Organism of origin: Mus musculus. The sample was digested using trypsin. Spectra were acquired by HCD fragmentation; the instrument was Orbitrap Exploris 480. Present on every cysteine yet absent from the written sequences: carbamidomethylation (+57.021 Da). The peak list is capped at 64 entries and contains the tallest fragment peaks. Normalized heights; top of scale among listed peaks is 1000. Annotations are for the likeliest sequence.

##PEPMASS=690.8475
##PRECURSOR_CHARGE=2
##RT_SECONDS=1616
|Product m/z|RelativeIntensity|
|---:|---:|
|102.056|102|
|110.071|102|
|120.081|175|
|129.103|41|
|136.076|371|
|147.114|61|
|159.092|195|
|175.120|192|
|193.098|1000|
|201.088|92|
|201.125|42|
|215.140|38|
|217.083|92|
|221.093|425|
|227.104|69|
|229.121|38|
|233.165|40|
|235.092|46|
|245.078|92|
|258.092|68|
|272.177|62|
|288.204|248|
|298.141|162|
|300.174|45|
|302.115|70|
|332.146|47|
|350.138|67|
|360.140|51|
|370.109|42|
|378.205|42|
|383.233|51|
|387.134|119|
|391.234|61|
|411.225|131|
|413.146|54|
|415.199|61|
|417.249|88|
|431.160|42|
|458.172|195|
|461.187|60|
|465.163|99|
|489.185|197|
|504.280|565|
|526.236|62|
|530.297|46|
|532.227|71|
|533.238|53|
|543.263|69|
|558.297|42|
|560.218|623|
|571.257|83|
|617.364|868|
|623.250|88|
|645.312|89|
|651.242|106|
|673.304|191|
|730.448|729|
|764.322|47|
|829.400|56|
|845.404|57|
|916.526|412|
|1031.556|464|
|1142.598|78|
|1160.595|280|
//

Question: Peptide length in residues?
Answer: 11 amino acid residues.

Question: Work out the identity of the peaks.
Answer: 175.120 -> y1 +R, 288.204 -> y2 +I, 417.249 -> y3 +E, 504.280 -> y4 +S, 617.364 -> y5 +L, 730.448 -> y6 +L, 916.526 -> y7 +W, 1031.556 -> y8 +D, 1160.595 -> y9 +E, 221.093 -> b2 +GY, 350.138 -> b3 +E, 465.163 -> b4 +D, 651.242 -> b5 +W, 764.322 -> b6 +L, 1142.598 -> y9-H2O, 193.098 -> a2, 623.250 -> a5, 201.125 -> int LS, 217.083 -> int SE, 245.078 -> int ED, 272.177 -> int WL-CO, 300.174 -> int WL, 302.115 -> int DW, 413.146 -> int EDW-H2O, 415.199 -> int DWL, 431.160 -> int EDW, 102.056 -> imm E, 136.076 -> imm Y, 159.092 -> imm W

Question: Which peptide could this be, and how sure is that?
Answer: {"GYEDWLLSEIR": "high"}

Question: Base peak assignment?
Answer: Identity of m/z 193.098: a2 - the first 2 residues (GY), charge 1+, minus CO.

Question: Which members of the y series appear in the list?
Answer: y1, y2, y3, y4, y5, y6, y7, y8 and y9.